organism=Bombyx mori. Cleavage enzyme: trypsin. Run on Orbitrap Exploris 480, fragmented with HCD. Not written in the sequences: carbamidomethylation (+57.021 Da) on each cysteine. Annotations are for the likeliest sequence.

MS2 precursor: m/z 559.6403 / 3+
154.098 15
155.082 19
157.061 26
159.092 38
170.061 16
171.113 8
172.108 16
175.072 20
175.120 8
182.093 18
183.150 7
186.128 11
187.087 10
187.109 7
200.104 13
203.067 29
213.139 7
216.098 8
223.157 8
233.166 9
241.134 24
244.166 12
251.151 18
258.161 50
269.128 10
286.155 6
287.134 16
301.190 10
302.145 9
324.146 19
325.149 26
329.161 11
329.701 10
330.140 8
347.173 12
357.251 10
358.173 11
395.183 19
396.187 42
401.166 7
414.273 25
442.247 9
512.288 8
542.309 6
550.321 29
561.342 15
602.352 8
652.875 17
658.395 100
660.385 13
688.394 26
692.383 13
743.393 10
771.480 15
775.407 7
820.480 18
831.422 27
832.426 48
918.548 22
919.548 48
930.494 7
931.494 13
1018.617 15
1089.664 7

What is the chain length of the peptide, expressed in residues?
Peptide length = 16 residues.

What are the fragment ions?
919.548 → y8
203.067 → b2
688.394 → y13++
414.273 → y4
175.072 → a2
820.480 → y7
652.875 → y12++
287.134 → int ATN
1018.617 → y9
561.342 → y5
692.383 → y6
244.166 → y2
358.173 → int ATNA
301.190 → y3
269.128 → int ATN-H2O
602.352 → y11++
1089.664 → y10

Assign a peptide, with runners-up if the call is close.
1. SDVATNAVVKMFLGPK [almost certain]

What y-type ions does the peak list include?
y2, y3, y4, y5, y6, y7, y8, y9, y10, y11, y12 and y13.